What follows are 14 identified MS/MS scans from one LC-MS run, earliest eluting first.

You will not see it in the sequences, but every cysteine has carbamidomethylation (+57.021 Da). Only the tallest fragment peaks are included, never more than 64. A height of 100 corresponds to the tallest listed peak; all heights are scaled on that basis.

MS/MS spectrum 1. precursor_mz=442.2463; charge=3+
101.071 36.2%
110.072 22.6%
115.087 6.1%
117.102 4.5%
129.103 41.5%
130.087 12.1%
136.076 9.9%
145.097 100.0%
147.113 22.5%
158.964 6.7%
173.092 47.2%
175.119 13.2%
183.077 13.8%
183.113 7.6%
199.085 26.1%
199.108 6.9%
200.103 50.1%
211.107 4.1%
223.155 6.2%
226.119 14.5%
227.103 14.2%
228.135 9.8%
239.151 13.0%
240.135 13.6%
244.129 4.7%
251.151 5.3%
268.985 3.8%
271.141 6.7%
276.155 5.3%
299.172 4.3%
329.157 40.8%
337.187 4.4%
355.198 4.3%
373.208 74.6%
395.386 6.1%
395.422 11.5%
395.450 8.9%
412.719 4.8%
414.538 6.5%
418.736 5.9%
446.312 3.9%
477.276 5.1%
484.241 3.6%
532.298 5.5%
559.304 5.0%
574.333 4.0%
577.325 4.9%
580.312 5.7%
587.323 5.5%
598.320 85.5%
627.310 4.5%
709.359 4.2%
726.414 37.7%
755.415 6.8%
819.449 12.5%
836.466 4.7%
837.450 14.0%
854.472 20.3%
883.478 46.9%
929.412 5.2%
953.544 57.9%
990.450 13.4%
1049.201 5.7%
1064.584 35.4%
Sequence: TAAQVQKPQPEK (0.99)
Molecular formula: C57H97N17O19 | Explained intensity: 67% | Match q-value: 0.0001
Explained peaks: 147.113 y1 | 276.155 y2 | 373.208 y3 | 598.320 y5 | 726.414 y6 | 854.472 y7 | 953.544 y8 | 477.276 y8^2+ | 173.092 b2 | 244.129 b3 | 129.103 y1-18 | 130.087 y1-17 | 355.198 y3-18 | 484.241 y4-17 | 580.312 y5-18 | 836.466 y7-18 | 837.450 y7-17 | 418.736 y7-18^2+ | 1064.584 y9-17 | 532.298 y9-18^2+ | 226.119 b3-18 | 145.097 a2 | 199.108 int PE-28 | 200.103 int AQ | 227.103 int PE | 228.135 int QV | 271.141 int AAQ | 299.172 int AQV | 101.071 imm. Q

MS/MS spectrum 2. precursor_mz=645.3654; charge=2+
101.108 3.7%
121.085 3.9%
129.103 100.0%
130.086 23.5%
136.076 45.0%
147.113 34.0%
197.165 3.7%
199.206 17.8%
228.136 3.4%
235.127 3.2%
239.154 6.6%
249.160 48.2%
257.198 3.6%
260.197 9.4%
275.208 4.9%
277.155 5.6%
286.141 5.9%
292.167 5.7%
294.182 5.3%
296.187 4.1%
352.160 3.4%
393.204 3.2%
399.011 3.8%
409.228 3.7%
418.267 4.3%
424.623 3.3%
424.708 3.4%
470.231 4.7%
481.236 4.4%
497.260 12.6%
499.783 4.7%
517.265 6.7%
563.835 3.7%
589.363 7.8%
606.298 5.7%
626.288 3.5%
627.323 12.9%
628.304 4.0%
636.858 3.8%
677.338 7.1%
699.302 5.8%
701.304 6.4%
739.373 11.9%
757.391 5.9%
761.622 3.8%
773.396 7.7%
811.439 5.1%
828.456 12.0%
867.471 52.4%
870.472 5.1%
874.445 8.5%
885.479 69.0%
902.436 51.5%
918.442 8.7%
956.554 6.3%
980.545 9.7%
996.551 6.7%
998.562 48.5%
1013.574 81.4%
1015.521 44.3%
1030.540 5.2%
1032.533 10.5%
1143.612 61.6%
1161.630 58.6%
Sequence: YLGPARDELKK (0.85)
Molecular formula: C58H96N16O17 | Explained intensity: 53%
Explained peaks: 147.113 y1 | 275.208 y2 | 956.554 y8 | 1013.574 y9 | 563.835 y10^2+ | 277.155 b2 | 773.396 b7 | 902.436 b8 | 1015.521 b9 | 1143.612 b10 | 129.103 y1-18 | 130.086 y1-17 | 257.198 y2-18 | 996.551 y9-17 | 249.160 a2 | 874.445 a8 | 636.858 parent-17^2+ | 101.108 imm. K | 136.076 imm. Y

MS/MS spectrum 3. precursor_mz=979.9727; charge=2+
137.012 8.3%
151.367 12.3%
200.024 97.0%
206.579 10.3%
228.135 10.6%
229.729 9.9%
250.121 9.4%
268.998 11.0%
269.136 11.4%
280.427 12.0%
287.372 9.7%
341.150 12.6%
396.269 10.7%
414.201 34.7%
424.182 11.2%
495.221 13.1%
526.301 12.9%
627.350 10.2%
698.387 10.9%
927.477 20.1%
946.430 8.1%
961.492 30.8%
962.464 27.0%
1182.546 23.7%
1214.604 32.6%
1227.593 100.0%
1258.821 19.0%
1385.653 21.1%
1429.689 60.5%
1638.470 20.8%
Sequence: QTQTATNSTQEAATHIEK (0.90)
Molecular formula: C79H131N25O33 | Explained intensity: 20% | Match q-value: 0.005
Explained peaks: 526.301 y4 | 627.350 y5 | 698.387 y6 | 1214.604 y11 | 1429.689 y13 | 341.150 b3-17

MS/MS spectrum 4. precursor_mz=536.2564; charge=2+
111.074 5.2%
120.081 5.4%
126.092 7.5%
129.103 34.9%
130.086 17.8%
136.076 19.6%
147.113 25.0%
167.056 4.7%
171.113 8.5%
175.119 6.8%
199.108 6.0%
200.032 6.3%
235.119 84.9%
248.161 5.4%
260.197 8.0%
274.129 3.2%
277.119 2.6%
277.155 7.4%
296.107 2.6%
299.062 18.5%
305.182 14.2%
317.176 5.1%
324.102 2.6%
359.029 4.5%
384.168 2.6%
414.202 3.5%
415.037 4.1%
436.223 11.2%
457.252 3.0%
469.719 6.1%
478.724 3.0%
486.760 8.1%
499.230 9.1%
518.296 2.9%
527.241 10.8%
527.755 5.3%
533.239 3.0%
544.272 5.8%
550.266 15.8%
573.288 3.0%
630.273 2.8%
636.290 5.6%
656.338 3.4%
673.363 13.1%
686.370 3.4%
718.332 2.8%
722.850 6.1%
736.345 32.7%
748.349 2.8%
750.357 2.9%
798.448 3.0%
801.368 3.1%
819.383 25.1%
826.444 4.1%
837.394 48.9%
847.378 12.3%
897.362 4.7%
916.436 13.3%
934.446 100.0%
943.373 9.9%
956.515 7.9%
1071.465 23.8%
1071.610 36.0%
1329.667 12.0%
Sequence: HPTWNMGTK (0.99)
Molecular formula: C47H70N14O13S | Explained intensity: 60% | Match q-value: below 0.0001
Explained peaks: 147.113 y1 | 248.161 y2 | 305.182 y3 | 436.223 y4 | 550.266 y5 | 736.345 y6 | 837.394 y7 | 934.446 y8 | 235.119 b2 | 636.290 b5 | 384.168 b6^2+ | 129.103 y1-18 | 130.086 y1-17 | 533.239 y5-17 | 718.332 y6-18 | 819.383 y7-18 | 916.436 y8-18 | 171.113 int PT-28 | 199.108 int PT | 499.230 int PTWN | 630.273 int PTWNM

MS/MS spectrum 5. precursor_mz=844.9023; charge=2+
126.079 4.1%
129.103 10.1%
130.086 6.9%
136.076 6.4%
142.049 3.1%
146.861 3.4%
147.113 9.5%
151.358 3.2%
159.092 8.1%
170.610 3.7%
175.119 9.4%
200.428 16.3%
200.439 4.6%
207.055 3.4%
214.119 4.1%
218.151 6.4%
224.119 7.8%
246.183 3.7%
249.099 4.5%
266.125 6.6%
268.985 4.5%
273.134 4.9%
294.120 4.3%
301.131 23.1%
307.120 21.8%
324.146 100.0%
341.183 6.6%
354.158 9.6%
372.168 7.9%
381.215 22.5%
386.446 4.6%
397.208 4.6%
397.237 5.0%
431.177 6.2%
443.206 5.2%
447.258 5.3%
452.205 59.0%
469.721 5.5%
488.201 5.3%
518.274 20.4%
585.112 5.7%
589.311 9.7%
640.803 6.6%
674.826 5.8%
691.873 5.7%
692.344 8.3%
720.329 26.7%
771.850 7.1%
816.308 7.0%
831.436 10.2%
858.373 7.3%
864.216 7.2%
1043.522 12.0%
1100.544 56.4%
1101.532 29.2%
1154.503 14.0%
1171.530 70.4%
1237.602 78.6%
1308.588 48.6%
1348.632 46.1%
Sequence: WHQHGPDELAHYAK (0.99)
Molecular formula: C77H105N23O21 | Explained intensity: 73% | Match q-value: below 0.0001
Explained peaks: 147.113 y1 | 218.151 y2 | 381.215 y3 | 518.274 y4 | 589.311 y5 | 831.436 y7 | 1043.522 y9 | 1100.544 y10 | 1237.602 y11 | 324.146 b2 | 452.205 b3 | 858.373 b7 | 1171.530 b10 | 1308.588 b11 | 771.850 b13^2+ | 129.103 y1-18 | 130.086 y1-17 | 1348.632 y12-17 | 674.826 y12-17^2+ | 1154.503 b10-17 | 266.125 int HQ | 273.134 int HY-28 | 301.131 int HY | 372.168 int AHY | 443.206 int AHYA | 136.076 imm. Y | 159.092 imm. W

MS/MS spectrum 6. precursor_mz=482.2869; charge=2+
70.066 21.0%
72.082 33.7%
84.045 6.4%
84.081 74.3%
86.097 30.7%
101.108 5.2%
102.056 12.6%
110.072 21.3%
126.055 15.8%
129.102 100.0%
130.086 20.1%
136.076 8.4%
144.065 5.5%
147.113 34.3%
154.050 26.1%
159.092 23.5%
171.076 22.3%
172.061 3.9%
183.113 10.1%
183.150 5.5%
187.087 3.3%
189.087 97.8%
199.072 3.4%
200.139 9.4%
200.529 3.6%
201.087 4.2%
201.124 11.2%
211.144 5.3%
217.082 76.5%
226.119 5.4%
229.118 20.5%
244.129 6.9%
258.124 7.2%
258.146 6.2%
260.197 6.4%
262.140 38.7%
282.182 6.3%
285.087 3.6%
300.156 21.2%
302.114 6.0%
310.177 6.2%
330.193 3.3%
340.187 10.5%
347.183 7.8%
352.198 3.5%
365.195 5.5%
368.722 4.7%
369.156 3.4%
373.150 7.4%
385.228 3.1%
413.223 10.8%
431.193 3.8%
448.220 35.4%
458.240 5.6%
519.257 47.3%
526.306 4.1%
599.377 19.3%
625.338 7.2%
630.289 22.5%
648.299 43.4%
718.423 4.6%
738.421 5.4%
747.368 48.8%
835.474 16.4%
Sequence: KPLAMIYK (0.85)
Molecular formula: C46H78N10O10S | Explained intensity: 29% | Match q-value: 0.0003
Explained peaks: 147.113 y1 | 310.177 y2 | 625.338 y5 | 738.421 y6 | 835.474 y7 | 129.102 y1-18 | 130.086 y1-17 | 101.108 a1 | 70.066 imm. P | 84.081 imm. K-17 | 86.097 imm. L/I | 136.076 imm. Y
Likely co-fragmented peptide: SEVEAWDK/2 at m/z 482.23, with 217.082 b2 | 262.140 y2 | 448.220 y3 | 519.257 y4 | 648.299 y5 | 747.368 y6

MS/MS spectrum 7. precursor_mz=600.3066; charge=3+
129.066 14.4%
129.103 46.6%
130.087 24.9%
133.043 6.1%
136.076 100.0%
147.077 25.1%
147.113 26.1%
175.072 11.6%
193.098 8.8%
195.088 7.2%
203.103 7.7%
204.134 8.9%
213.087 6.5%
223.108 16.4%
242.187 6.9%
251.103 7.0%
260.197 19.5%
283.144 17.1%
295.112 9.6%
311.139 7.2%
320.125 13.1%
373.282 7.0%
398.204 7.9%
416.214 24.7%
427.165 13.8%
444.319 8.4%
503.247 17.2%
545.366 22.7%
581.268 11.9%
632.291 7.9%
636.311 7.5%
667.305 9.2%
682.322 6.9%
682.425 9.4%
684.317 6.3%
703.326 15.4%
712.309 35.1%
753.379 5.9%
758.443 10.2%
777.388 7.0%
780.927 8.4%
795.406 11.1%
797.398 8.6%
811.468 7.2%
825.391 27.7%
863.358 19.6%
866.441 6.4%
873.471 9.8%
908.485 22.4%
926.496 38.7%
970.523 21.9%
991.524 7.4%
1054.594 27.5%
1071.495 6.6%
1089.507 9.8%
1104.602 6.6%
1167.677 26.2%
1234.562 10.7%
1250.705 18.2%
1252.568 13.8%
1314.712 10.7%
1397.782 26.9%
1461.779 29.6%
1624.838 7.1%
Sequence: SSYFM(+15.99)LKDEHTALLK (0.99)
Molecular formula: C81H127N19O25S | Explained intensity: 59% | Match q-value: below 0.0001
Explained peaks: 147.113 y1 | 260.197 y2 | 373.282 y3 | 444.319 y4 | 545.366 y5 | 682.425 y6 | 811.468 y7 | 926.496 y8 | 1054.594 y9 | 1167.677 y10 | 1314.712 y11 | 1461.779 y12 | 1624.838 y13 | 175.072 b2 | 129.103 y1-18 | 130.087 y1-17 | 242.187 y2-18 | 908.485 y8-18 | 1250.705 y11-64 | 1397.782 y12-64 | 320.125 b3-18 | 147.077 a2 | 223.108 int SY-28 | 251.103 int SY | 283.144 int YF-28 | 295.112 int FM(+15.99) | 311.139 int YF | 136.076 imm. Y
Likely co-fragmented peptide: GHISEGMLLCAESPDGK/3 at m/z 600.95, with 195.088 b2 | 204.134 y2 | 416.214 y4 | 503.247 y5 | 581.268 b6 | 632.291 y6 | 703.326 y7 | 712.309 b7 | 825.391 b8 | 863.358 y8

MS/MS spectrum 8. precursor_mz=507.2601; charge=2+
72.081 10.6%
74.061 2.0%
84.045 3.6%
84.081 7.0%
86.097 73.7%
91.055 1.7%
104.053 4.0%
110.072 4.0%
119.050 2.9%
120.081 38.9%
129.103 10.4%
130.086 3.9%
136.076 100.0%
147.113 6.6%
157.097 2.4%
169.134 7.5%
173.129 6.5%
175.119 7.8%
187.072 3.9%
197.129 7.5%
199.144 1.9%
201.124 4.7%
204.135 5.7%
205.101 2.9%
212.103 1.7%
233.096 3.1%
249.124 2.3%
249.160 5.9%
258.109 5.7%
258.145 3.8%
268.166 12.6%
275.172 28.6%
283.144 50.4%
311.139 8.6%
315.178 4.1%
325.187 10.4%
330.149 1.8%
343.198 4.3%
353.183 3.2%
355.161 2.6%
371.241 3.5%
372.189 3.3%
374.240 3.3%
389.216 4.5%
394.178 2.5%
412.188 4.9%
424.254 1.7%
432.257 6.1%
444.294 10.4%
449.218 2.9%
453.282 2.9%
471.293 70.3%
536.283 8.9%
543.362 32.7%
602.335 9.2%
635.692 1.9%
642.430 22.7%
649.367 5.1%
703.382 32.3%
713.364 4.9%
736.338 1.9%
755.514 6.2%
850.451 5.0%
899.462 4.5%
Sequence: YFTMPVAGK (0.99)
Molecular formula: C48H72N10O12S | Explained intensity: 63% | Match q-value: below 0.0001
Explained peaks: 147.113 y1 | 204.135 y2 | 275.172 y3 | 374.240 y4 | 471.293 y5 | 602.335 y6 | 703.382 y7 | 850.451 y8 | 311.139 b2 | 412.188 b3 | 129.103 y1-18 | 130.086 y1-17 | 258.145 y3-17 | 394.178 b3-18 | 283.144 a2 | 169.134 int PV-28 | 197.129 int PV | 205.101 int TM-28 | 233.096 int TM | 249.124 int FT | 268.166 int PVA | 325.187 int PVAG | 330.149 int TMP | 72.081 imm. V | 74.061 imm. T | 84.081 imm. K-17 | 104.053 imm. M | 120.081 imm. F | 136.076 imm. Y
Likely co-fragmented peptide: EGALVVVVAR/2 at m/z 506.81, with 175.119 y1 | 187.072 b2 | 258.109 b3 | 444.294 y4 | 543.362 y5 | 642.430 y6 | 755.514 y7

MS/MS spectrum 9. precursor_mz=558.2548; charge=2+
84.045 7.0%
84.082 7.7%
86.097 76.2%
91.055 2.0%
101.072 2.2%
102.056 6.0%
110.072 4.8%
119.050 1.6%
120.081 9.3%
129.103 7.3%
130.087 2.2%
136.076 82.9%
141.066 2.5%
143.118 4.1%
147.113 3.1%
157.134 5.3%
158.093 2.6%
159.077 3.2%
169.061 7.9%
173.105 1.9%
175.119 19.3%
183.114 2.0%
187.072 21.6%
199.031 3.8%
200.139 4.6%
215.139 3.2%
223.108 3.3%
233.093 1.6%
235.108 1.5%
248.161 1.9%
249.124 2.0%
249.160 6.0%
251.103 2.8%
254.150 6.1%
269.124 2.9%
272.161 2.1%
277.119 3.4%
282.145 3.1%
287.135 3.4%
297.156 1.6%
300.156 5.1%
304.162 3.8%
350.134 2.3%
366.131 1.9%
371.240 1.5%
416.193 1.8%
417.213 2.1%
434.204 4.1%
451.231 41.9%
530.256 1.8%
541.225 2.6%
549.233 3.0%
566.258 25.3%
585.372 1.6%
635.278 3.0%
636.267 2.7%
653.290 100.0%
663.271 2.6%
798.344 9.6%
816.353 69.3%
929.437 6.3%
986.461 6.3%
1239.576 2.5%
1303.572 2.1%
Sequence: EGLYSDFER (0.99)
Molecular formula: C49H70N12O18 | Explained intensity: 85% | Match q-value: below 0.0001
Explained peaks: 175.119 y1 | 304.162 y2 | 451.231 y3 | 566.258 y4 | 653.290 y5 | 816.353 y6 | 929.437 y7 | 986.461 y8 | 187.072 b2 | 300.156 b3 | 158.093 y1-17 | 287.135 y2-17 | 434.204 y3-17 | 549.233 y4-17 | 635.278 y5-18 | 636.267 y5-17 | 798.344 y6-18 | 169.061 b2-18 | 282.145 b3-18 | 102.056 a1 | 159.077 a2 | 272.161 a3 | 223.108 int YS-28 | 233.093 int YS-18 | 249.124 int FE-28 | 251.103 int YS | 277.119 int FE | 350.134 int SDF | 366.131 int YSD | 84.045 imm. E-18 | 86.097 imm. L/I | 120.081 imm. F | 136.076 imm. Y

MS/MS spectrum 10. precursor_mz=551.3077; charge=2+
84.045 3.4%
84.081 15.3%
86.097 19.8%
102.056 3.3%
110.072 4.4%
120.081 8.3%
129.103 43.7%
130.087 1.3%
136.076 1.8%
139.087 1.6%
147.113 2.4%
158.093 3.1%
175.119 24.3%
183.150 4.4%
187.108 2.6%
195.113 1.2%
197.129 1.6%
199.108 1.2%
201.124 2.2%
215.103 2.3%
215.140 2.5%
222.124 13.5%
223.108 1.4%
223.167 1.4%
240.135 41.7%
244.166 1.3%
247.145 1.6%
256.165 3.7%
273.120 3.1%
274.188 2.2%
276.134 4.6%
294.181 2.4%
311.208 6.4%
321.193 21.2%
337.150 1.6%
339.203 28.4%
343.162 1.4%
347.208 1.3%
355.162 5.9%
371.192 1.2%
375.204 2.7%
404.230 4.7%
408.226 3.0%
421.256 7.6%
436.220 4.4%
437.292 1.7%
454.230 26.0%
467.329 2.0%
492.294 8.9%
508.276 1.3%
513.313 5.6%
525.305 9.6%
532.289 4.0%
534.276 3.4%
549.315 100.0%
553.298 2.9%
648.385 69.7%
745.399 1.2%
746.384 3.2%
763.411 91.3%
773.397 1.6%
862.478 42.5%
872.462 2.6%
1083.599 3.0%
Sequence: (-17.03)-QKVDVGAFVR (0.99)
Molecular formula: C50H80N14O14 | Explained intensity: 80% | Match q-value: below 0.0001
Explained peaks: 175.119 y1 | 274.188 y2 | 421.256 y3 | 492.294 y4 | 549.315 y5 | 648.385 y6 | 763.411 y7 | 862.478 y8 | 240.135 b2 | 339.203 b3 | 454.230 b4 | 553.298 b5 | 158.093 y1-17 | 404.230 y3-17 | 532.289 y5-17 | 745.399 y7-18 | 746.384 y7-17 | 222.124 b2-18 | 223.108 b2-17 | 321.193 b3-18 | 436.220 b4-18 | 84.045 a1 | 311.208 a3 | 525.305 a5 | 187.108 int VD-28 | 215.103 int VD | 247.145 int FV | 276.134 int GAF | 343.162 int DVGA | 371.192 int VDVG | 375.204 int VGAF | 84.081 imm. K-17 | 120.081 imm. F

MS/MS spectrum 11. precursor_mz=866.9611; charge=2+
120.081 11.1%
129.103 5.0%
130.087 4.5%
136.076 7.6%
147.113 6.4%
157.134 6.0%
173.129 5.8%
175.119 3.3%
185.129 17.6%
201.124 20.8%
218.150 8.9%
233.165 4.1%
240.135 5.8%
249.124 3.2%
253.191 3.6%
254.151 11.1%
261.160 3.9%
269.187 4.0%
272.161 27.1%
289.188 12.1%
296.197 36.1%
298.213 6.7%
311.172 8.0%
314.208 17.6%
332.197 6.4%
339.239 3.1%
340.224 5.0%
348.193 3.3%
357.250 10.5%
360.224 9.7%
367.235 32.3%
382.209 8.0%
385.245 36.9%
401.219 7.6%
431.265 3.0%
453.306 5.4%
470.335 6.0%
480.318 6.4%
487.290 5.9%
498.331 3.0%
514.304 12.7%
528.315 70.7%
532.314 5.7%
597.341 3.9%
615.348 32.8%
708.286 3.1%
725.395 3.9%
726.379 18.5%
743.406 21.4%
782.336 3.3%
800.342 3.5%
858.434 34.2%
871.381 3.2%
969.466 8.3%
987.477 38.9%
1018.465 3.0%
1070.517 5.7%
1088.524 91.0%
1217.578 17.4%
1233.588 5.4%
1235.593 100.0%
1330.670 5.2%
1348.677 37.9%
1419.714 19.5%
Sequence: LSIALFTEDQSPAAAAK (0.99)
Molecular formula: C77H125N19O26 | Explained intensity: 89% | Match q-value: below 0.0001
Explained peaks: 147.113 y1 | 218.150 y2 | 289.188 y3 | 360.224 y4 | 431.265 y5 | 528.315 y6 | 615.348 y7 | 743.406 y8 | 858.434 y9 | 987.477 y10 | 1088.524 y11 | 1235.593 y12 | 1348.677 y13 | 1419.714 y14 | 201.124 b2 | 314.208 b3 | 385.245 b4 | 498.331 b5 | 129.103 y1-18 | 130.087 y1-17 | 272.161 y3-17 | 597.341 y7-18 | 725.395 y8-18 | 726.379 y8-17 | 969.466 y10-18 | 1070.517 y11-18 | 1217.578 y12-18 | 1330.670 y13-18 | 296.197 b3-18 | 367.235 b4-18 | 480.318 b5-18 | 173.129 a2 | 357.250 a4 | 470.335 a5 | 157.134 int IA-28 | 185.129 int IA | 233.165 int LF-28 | 240.135 int PAA | 249.124 int FT | 261.160 int LF | 298.213 int IAL | 311.172 int PAAA | 332.197 int ALF | 382.209 int PAAAA | 120.081 imm. F

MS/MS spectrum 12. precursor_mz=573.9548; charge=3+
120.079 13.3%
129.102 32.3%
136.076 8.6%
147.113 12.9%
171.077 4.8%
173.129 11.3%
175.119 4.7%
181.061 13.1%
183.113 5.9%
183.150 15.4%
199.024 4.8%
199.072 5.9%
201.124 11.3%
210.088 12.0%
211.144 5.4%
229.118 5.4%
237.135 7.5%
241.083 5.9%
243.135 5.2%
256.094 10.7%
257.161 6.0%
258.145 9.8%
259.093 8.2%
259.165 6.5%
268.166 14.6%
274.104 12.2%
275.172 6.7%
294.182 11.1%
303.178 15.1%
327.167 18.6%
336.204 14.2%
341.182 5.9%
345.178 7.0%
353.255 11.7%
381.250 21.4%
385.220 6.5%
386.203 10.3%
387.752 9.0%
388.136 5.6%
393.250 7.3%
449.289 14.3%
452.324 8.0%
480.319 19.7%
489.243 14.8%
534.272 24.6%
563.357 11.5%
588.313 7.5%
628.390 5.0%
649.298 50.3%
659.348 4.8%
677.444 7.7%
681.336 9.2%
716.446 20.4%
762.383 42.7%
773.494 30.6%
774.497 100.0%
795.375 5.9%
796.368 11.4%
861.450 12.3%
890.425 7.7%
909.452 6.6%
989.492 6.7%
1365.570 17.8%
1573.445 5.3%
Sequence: ASISLEEEVLDMQQK (0.99)
Molecular formula: C72H122N18O28S | Explained intensity: 28% | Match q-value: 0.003
Explained peaks: 147.113 y1 | 275.172 y2 | 534.272 y4 | 649.298 y5 | 762.383 y6 | 861.450 y7 | 681.336 y11^2+ | 129.102 y1-18 | 257.161 y2-18 | 258.145 y2-17 | 385.220 y3-18 | 386.203 y3-17 | 341.182 b4-18 | 388.136 int EEE

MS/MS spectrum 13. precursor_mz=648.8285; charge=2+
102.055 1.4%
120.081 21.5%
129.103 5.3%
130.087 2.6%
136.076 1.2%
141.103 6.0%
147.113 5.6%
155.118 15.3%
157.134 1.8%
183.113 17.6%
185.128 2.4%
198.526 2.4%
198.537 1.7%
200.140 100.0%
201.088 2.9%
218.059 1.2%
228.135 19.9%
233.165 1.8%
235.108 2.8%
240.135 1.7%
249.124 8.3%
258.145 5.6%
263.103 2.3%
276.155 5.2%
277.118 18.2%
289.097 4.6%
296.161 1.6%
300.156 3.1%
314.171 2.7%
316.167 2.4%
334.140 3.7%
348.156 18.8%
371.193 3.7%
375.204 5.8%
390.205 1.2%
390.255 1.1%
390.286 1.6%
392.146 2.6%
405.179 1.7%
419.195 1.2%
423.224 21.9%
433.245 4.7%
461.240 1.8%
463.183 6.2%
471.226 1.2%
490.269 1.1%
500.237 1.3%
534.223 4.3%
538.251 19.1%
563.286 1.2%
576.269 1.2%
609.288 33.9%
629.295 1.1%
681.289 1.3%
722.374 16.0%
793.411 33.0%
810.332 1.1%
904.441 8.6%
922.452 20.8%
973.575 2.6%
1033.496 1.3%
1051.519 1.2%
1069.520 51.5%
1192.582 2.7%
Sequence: NIFEAIADFEK (0.99)
Molecular formula: C60H89N13O19 | Explained intensity: 84% | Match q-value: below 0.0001
Explained peaks: 147.113 y1 | 276.155 y2 | 423.224 y3 | 538.251 y4 | 609.288 y5 | 722.374 y6 | 793.411 y7 | 922.452 y8 | 1069.520 y9 | 228.135 b2 | 375.204 b3 | 129.103 y1-18 | 130.087 y1-17 | 258.145 y2-18 | 904.441 y8-18 | 1051.519 y9-18 | 200.140 a2 | 157.134 int AI-28 | 185.128 int AI | 201.088 int EA | 235.108 int DF-28 | 249.124 int FE-28 | 263.103 int DF | 277.118 int FE | 296.161 int EAI-18 | 300.156 int IAD | 314.171 int EAI | 334.140 int ADF | 348.156 int FEA | 371.193 int AIAD | 390.205 int IFE | 392.146 int DFE | 461.240 int IFEA | 463.183 int ADFE | 102.055 imm. E | 120.081 imm. F

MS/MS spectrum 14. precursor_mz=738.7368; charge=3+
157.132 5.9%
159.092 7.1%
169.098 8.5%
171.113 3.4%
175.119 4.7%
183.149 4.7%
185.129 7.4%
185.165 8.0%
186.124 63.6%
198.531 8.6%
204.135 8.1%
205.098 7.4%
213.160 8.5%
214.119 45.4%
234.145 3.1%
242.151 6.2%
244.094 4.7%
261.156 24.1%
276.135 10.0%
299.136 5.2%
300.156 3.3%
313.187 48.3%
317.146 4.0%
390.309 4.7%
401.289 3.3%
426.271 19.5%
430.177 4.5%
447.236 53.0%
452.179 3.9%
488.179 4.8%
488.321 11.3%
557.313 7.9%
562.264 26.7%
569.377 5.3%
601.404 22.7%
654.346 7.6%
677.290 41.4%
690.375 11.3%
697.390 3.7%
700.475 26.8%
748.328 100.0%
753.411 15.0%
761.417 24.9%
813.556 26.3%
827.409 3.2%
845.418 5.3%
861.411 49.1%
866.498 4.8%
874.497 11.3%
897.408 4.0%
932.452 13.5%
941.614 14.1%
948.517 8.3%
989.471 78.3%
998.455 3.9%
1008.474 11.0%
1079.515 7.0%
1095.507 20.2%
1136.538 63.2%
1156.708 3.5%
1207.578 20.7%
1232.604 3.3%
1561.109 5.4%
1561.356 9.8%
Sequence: AVENVALVLPIPTGWEYTNK (0.90)
Molecular formula: C103H160N24O30 | Explained intensity: 7% | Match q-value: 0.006
Explained peaks: 261.156 y2 | 897.408 y7 | 998.455 y8 | 1095.507 y9 | 171.113 b2 | 300.156 b3 | 697.390 b7 | 159.092 imm. W
Likely co-fragmented peptide: NVVLMSSNYAFGALADDWGGK/3 at m/z 739.02, with 204.135 y2 | 214.119 b2 | 313.187 b3 | 426.271 b4 | 447.236 y4 | 557.313 b5 | 562.264 y5 | 677.290 y6 | 748.328 y7 | 845.418 b8 | 861.411 y8 | 932.452 y9 | 989.471 y10 | 1079.515 b10 | 1136.538 y11 | 1207.578 y12

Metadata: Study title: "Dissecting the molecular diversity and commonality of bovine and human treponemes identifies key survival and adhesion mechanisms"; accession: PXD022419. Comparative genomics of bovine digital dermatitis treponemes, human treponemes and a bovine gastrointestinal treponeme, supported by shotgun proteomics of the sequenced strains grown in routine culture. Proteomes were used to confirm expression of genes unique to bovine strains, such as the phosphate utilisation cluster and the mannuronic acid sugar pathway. Sample conditions: organism: Treponema phagedenis; material: cell pellet. Digest: trypsin. The instrument was Q Exactive.